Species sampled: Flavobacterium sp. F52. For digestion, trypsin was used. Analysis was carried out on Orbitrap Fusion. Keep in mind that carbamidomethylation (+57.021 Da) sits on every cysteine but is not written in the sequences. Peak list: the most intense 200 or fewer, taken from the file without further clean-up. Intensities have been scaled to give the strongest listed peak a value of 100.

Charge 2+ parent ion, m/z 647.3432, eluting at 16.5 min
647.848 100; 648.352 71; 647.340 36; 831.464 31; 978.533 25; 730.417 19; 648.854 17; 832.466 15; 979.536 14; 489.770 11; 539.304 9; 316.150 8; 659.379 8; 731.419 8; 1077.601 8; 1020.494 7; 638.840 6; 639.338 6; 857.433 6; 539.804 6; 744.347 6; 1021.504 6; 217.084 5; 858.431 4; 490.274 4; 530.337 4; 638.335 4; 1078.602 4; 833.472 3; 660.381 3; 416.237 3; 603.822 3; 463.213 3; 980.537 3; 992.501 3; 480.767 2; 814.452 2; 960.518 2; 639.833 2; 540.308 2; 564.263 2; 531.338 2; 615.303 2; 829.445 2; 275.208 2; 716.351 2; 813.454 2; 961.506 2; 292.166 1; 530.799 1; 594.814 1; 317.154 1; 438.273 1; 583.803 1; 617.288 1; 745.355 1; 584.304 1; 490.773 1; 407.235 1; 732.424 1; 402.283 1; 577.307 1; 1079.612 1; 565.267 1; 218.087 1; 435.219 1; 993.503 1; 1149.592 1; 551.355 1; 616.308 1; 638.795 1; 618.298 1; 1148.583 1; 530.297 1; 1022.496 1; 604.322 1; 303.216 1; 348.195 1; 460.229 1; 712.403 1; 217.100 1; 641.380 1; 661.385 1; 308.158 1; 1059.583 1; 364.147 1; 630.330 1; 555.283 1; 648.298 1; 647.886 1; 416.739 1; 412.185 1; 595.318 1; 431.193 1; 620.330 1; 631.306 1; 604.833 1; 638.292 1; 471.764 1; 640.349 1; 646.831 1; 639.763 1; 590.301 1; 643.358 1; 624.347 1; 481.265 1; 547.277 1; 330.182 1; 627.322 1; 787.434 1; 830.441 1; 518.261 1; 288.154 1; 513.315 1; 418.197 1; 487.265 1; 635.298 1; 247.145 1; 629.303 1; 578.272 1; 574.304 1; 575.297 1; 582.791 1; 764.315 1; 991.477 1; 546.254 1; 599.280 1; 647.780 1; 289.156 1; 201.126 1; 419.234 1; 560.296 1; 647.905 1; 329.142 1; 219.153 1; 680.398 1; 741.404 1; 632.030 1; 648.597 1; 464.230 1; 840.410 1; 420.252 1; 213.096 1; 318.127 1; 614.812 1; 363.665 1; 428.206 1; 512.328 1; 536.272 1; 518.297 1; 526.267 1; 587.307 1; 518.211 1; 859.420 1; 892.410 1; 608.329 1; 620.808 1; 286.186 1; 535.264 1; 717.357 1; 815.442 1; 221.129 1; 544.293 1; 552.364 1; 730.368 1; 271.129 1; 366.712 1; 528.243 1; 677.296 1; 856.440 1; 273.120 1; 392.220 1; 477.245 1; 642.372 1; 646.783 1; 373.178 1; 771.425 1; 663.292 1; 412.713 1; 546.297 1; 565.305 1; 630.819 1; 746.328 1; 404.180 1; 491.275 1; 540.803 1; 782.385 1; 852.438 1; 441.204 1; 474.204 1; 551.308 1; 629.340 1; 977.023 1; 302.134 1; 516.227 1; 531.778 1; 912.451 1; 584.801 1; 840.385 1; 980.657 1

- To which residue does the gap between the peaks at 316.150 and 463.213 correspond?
  With a residue mass of 147.068, phenylalanine (F) matches the gap of 147.063.

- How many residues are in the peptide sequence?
  Its length is 11 residues.

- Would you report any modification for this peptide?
  No reportable modification.

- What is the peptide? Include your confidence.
  SEVFTAEQVKR
Confidence: near certain, 99%
Also possible: none in contention

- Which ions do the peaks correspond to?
  217.084 b_2+ | 218.087 b_2+ isotope | 247.145 internal-VF | 286.186 y_2-NH3+ | 288.154 a_3+ | 302.134 internal-TAE | 303.216 y_2+ | 316.150 b_3+ | 317.154 b_3+ isotope | 329.142 internal-AEQ | 402.283 y_3+ | 407.235 y_7-H2O++ | 416.237 y_7++ | 416.739 y_7++ isotope | 435.219 a_4+ | 463.213 b_4+ | 480.767 y_8-H2O++ | 481.265 y_8-H2O++ isotope | 489.770 y_8++ | 490.274 y_8++ isotope | 490.773 y_8++ 2nd isotope | 491.275 y_8++ 3rd isotope | 512.328 y_4-H2O+ | 513.315 y_4-NH3+ | 530.297 y_9-H2O++ | 530.337 y_4+ | 530.799 y_9-NH3++ | 531.338 y_4+ isotope | 536.272 a_5+ | 539.304 y_9++ | 539.804 y_9++ isotope | 540.308 y_9++ 2nd isotope | 546.254 b_5-H2O+ | 564.263 b_5+ | 565.267 b_5+ isotope | 594.814 y_10-H2O++ | 595.318 y_10-H2O++ isotope | 603.822 y_10++ | 604.322 y_10++ isotope | 617.288 b_6-H2O+ | 635.298 b_6+ | 638.335 precursor-H2O++ | 641.380 y_5-H2O+ | 647.340 precursor++ | 659.379 y_5+ | 660.381 y_5+ isotope | 661.385 y_5+ 2nd isotope | 712.403 y_6-H2O+ | 730.417 y_6+ | 731.419 y_6+ isotope | 732.424 y_6+ 2nd isotope | 746.328 b_7-H2O+ | 813.454 y_7-H2O+ | 814.452 y_7-NH3+ | 831.464 y_7+ | 832.466 y_7+ isotope | 833.472 y_7+ 2nd isotope | 892.410 b_8+ | 960.518 y_8-H2O+ | 961.506 y_8-NH3+ | 978.533 y_8+ | 979.536 y_8+ isotope | 980.537 y_8+ 2nd isotope | 991.477 b_9+ | 1059.583 y_9-H2O+ | 1077.601 y_9+ | 1078.602 y_9+ isotope | 1079.612 y_9+ 2nd isotope
Apparently also in the isolation window: RSEIEELYKK [z=2] - 275.208 y_2+ | 373.178 b_3+ | 438.273 y_3+ | 551.355 y_4+ | 615.303 b_5+ | 680.398 y_5+ | 744.347 b_6+ | 857.433 b_7+ | 1020.494 b_8+ | 1148.583 b_9+